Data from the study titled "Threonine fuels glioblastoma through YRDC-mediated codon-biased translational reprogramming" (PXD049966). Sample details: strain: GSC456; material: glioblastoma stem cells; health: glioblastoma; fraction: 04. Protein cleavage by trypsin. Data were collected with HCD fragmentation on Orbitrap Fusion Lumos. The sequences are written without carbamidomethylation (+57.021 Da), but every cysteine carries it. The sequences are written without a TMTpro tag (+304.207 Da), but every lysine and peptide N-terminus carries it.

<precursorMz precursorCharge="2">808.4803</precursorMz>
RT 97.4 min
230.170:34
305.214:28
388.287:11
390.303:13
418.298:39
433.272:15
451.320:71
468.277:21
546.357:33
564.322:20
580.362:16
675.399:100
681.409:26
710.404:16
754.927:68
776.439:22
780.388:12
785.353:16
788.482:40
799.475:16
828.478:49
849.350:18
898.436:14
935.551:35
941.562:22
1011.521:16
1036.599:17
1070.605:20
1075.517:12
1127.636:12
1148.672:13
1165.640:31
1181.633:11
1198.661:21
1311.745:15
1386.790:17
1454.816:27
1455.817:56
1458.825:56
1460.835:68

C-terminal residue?
Lysine (K)

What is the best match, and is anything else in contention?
{"LQEIFTEK": "very high"}

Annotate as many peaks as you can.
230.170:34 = unassigned
305.214:28 = cleaved tag
388.287:11 = unassigned
390.303:13 = a1
418.298:39 = b1
433.272:15 = unassigned
451.320:71 = y1
468.277:21 = unassigned
546.357:33 = b2
564.322:20 = unassigned
580.362:16 = y2
675.399:100 = b3
681.409:26 = y3
710.404:16 = unassigned
754.927:68 = unassigned
776.439:22 = unassigned
780.388:12 = unassigned
785.353:16 = unassigned
788.482:40 = b4
799.475:16 = precursor-H2O(2+)
828.478:49 = y4
849.350:18 = unassigned
898.436:14 = unassigned
935.551:35 = b5
941.562:22 = y5
1011.521:16 = unassigned
1036.599:17 = b6
1070.605:20 = y6
1075.517:12 = unassigned
1127.636:12 = unassigned
1148.672:13 = unassigned
1165.640:31 = b7
1181.633:11 = y7-NH3
1198.661:21 = y7
1311.745:15 = unassigned
1386.790:17 = unassigned
1454.816:27 = unassigned
1455.817:56 = unassigned
1458.825:56 = unassigned
1460.835:68 = unassigned

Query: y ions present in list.
y1, y2, y3, y4, y5, y6 and y7.